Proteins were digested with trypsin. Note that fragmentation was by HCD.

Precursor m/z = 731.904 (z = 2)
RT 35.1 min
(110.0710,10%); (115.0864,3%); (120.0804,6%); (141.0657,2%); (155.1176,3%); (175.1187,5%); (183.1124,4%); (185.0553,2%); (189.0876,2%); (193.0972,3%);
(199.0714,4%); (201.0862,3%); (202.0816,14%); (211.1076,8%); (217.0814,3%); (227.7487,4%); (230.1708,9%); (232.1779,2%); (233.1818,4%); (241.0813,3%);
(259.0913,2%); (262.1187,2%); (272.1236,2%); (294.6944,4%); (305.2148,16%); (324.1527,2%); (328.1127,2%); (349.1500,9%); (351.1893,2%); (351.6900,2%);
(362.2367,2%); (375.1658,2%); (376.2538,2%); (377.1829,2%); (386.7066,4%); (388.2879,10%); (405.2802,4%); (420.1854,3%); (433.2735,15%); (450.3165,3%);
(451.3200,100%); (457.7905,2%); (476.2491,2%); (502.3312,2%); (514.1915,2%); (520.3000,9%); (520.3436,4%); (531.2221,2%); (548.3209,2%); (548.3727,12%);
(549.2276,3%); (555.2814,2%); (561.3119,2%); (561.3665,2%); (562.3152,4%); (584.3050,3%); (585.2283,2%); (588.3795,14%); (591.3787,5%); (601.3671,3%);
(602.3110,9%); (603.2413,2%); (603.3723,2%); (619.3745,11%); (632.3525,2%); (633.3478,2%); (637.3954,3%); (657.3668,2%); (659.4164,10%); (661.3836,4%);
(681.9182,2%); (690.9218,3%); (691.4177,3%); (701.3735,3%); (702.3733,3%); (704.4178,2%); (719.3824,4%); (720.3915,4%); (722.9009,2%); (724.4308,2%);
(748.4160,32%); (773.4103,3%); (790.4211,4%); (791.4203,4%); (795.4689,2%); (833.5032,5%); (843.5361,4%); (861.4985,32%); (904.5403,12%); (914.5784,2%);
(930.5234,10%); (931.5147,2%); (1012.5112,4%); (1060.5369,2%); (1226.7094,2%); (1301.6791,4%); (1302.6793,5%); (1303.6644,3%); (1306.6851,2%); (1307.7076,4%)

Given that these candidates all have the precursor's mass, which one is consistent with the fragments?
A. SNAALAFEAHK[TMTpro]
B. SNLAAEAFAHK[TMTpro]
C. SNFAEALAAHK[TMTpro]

C, SNFAEALAAHK[TMTpro]. b and y ions matched in the spectrum: 4 for A, 4 for B and 10 for C.

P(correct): 0.99
Labelled peaks: immonium H (110.0710), immonium F (120.0804), b2-NH3 (185.0553), b2 (202.0816), int AEA (272.1236), tag ion (305.2148), b3 (349.1500), b4 (420.1854), y1 (451.3200), y6(2+) (457.7905), b5-H2O (531.2221), b5 (549.2276), y2 (588.3795), b6-NH3 (603.2413), y3 (659.4164), precursor-H2O(2+) (722.9009), y5 (843.5361), y6 (914.5784)